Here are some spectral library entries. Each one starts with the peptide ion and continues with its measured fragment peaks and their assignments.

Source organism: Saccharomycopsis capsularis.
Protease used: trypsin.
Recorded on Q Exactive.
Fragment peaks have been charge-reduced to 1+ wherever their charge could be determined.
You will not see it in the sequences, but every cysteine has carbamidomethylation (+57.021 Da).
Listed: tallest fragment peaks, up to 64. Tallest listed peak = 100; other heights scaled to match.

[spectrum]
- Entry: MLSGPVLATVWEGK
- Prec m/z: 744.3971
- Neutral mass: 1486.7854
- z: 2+
  101.071,5.6
  102.055,5.9 "Imm-E"
  104.053,26.0 "Imm-M"
  110.071,8.8
  115.086,2.6
  120.080,27.9
  129.102,19.0 "y1-H2O"
  130.086,9.7 "y1-NH3"
  136.075,39.9
  141.102,5.7
  143.117,4.6
  147.113,9.9 "y1"
  155.081,8.1 "int GP"
  159.091,5.3 "Imm-W"
  167.055,4.7
  169.097,3.2
  169.132,21.9 "int PV-CO"
  172.115,26.4
  173.128,5.1 "int LS-CO"
  175.118,4.8
  183.149,5.5
  186.123,6.2 "y2-H2O"
  187.069,2.9 "int EG"
  197.128,10.8 "int PV"
  199.179,4.9
  200.139,4.0
  201.122,7.6 "int LS"
  204.133,21.5 "y2"
  215.138,3.6
  217.136,100.0 "a2"
  224.102,3.7 "int SGP-H2O"
  226.117,4.5
  226.154,3.8
  227.175,4.6
  229.116,4.2
  240.134,3.6
  242.112,5.5 "int SGP"
  245.130,34.8 "b2"
  254.148,8.4 "int GPV"
  299.059,3.2
  301.055,3.7
  310.210,2.7 "int PVL"
  313.186,9.8
  315.165,4.3 "y3-H2O"
  316.125,4.4
  316.164,5.2
  323.170,5.6
  332.166,12.5 "b3"
  341.180,4.9 "int SGPV"
  341.216,4.5
  371.174,3.4 "b4-H2O"
  436.253,5.1
  454.264,3.8
  519.254,22.2 "y4"
  550.305,4.2 "y10++"
  550.816,3.2
  618.323,5.8 "y5"
  707.394,3.1
  719.374,13.0 "y6"
  790.409,24.9 "y7"
  903.495,19.6 "y8"
  1099.607,6.2 "y10"
  1156.619,4.0 "y11"
  1243.644,16.9 "y12"
Estimated confidence: 0.99

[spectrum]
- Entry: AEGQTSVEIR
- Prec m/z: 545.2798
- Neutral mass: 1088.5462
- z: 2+
  100.076,3.5
  101.071,9.2 "Imm-Q"
  102.055,23.8 "Imm-E"
  118.086,8.3
  123.117,5.7
  129.066,6.9
  129.102,6.8
  130.086,6.3
  133.076,5.0
  136.075,7.4
  138.055,3.0
  141.065,3.0
  147.113,11.5
  150.101,2.8
  155.081,29.6
  158.092,6.2 "y1-NH3"
  169.060,12.8
  169.097,3.9 "int SV-H2O"
  169.134,2.6
  173.092,84.4 "a2"
  174.148,20.5
  175.119,26.0 "y1"
  186.087,17.4 "int GQ"
  187.107,4.1 "int SV"
  197.128,3.5
  201.086,67.8 "b2"
  212.081,3.2
  213.087,7.2
  215.138,4.4
  240.099,2.8 "b3-H2O"
  244.165,5.7
  258.105,5.0 "b3"
  265.039,22.5
  266.029,23.5
  271.174,4.6 "y2-NH3"
  275.034,7.2
  275.134,8.0
  281.997,6.0
  283.993,5.0
  288.202,40.5 "y2"
  297.119,8.4 "int EGQ-H2O"
  315.126,3.9 "int EGQ"
  360.012,100.0
  387.162,3.0
  394.073,6.3
  398.166,3.0
  401.697,4.2
  407.725,3.3 "y7-H2O++"
  417.245,16.8 "y3"
  436.235,4.4 "y8-H2O++"
  486.231,4.8
  514.751,3.2
  516.311,18.2 "y4"
  527.220,7.3
  603.345,36.7 "y5"
  668.362,2.9
  686.386,3.3 "y6-H2O"
  704.389,74.5 "y6"
  832.436,2.8 "y7"
  854.428,13.6
  871.454,4.0 "y8-H2O"
  872.437,7.1 "y8-NH3"
  889.468,79.3 "y8"
  1129.630,2.7
Estimated confidence: 0.99

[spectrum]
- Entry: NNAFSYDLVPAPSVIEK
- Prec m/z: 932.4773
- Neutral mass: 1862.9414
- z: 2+
  101.071,6.2
  102.055,3.1 "Imm-E"
  110.071,22.4
  120.081,21.2 "Imm-F"
  129.102,19.6 "y1-H2O"
  130.086,6.2 "y1-NH3"
  136.075,15.0 "Imm-Y"
  141.102,3.3 "int PA-CO"
  147.112,11.3 "y1"
  159.092,5.5
  159.113,6.8 "int SV-CO"
  167.081,3.6 "int PS-H2O"
  169.097,4.8 "int PA"
  173.128,5.2
  175.118,4.5
  178.133,4.5
  180.062,3.7
  183.112,3.2
  184.071,7.2
  185.091,5.8 "int PS"
  187.107,5.5 "int SV"
  191.117,3.2
  195.039,6.6
  197.089,3.8
  201.123,5.0
  202.082,4.2
  212.066,19.8 "b2-NH3"
  213.160,3.8 "int LV"
  223.154,19.0
  226.119,3.2
  227.103,5.0
  229.093,71.7 "b2"
  229.115,3.4
  235.107,3.9 "int FS"
  243.094,13.8
  251.149,20.5
  258.145,7.4 "y2-H2O"
  259.111,5.1
  266.150,9.3 "int PAP"
  276.156,3.7 "y2"
  283.103,19.2 "b3-NH3"
  284.161,12.8 "int PSV"
  300.129,76.1 "b3"
  312.116,2.9
  330.127,17.6
  340.186,5.1
  366.128,9.1 "int SYD"
  369.247,3.3
  389.238,7.1 "y3"
  397.242,6.4 "int PSVI"
  402.173,5.8
  417.157,5.4
  434.239,15.6
  447.198,4.5 "b4"
  452.247,8.9 "int PAPSV"
  491.224,3.5
  526.287,5.3 "int PSVIE"
  532.213,3.2
  565.331,10.9 "int PAPSVI"
  672.391,42.5 "y6"
  840.480,100.0 "y8"
  939.545,17.4 "y9"
  1167.643,4.8
  1556.632,4.2
Estimated confidence: 0.99

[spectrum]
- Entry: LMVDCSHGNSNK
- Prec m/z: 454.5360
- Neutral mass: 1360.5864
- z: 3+
  102.055,3.4
  104.053,16.2 "Imm-M"
  110.071,20.6 "Imm-H"
  120.081,7.9
  124.112,5.6
  126.055,9.5
  129.102,86.7 "y1-H2O"
  130.086,22.1 "y1-NH3"
  131.081,10.7 "y2++"
  133.060,6.0
  136.075,10.7
  143.696,3.8
  147.112,39.8 "y1"
  156.076,6.2
  158.099,11.4
  159.075,4.7
  163.275,3.5
  169.133,85.7
  171.075,11.5
  174.596,3.7 "y3++"
  181.061,4.7
  185.091,6.4
  187.106,8.9
  189.086,5.6
  199.070,8.4
  199.180,15.6
  199.686,4.3
  201.122,10.8
  203.120,33.7
  217.136,45.3 "a2"
  226.154,13.5
  231.116,6.5
  234.144,42.7
  235.834,3.6
  239.089,3.8
  244.165,100.0
  245.131,11.8 "b2"
  268.092,7.3
  286.104,4.3
  311.133,7.6
  333.211,29.1
  337.197,8.9
  357.142,5.1
  398.716,6.5
  426.157,7.4
  446.293,9.8
  452.187,12.2 "y8++"
  509.697,12.2 "y9++"
  519.250,7.2 "y5"
  533.326,37.1
  604.361,12.7
  636.241,6.3
  652.305,8.1
  656.302,6.0 "y6"
  683.336,15.2
  691.280,14.6
  691.395,4.4
  692.397,4.7
  743.342,9.0 "y7"
  1018.383,4.7 "y9"
  1117.462,21.1 "y10"
Estimated confidence: 0.99